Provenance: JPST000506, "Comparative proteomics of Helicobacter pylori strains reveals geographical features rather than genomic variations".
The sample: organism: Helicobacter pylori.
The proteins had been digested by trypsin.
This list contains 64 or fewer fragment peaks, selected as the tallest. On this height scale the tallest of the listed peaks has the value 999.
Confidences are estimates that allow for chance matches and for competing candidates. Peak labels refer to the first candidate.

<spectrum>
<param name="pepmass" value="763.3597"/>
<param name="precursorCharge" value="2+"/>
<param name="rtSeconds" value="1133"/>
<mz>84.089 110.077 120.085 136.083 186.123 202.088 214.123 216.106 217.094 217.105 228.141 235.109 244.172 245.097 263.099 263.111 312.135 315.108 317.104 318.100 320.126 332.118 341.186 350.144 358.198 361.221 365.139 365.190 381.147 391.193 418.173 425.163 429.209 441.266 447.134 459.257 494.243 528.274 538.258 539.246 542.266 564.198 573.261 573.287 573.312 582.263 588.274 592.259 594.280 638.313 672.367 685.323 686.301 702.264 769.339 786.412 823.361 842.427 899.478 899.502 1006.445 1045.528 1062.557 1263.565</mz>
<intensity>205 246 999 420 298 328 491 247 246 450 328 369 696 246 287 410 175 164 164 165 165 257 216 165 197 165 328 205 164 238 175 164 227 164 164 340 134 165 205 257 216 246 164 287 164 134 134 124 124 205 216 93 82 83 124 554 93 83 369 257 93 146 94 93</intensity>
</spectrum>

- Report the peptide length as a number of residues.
  Its length is 13 residues.

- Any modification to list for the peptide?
  Negative.

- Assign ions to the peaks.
  y2 = 244.172, y3 = 358.198, y4 = 459.257, y5 = 573.287, y6 = 672.367, y7 = 786.412, y8 = 899.502, y9 = 1062.557, b2 = 263.099, b3 = 350.144, y3-17 = 341.186, y9-17 = 1045.528, b2-18 = 245.097, b3-18 = 332.118, b4-17 = 447.134, a1 = 120.085, a2 = 235.109, internal-DSN = 317.104, internal-SNY = 365.139, internal-NYL = 391.193, internal-NVNT = 429.209

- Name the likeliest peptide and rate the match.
  FDSNYLNVNTNPK [firm]

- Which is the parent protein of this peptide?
  Ligand-gated channel (DD776_03745, A0A496JCD6, Helicobacter pylori), residues 338 to 350 (other genes whose proteins hold it: 23).

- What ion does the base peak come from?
  Peak m/z 120.085 -> a1: the first residue (F), charge 1+, minus CO.

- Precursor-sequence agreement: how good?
  The error is -10.5 ppm, given a calculated m/z of 763.3677.

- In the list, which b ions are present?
  b2 and b3.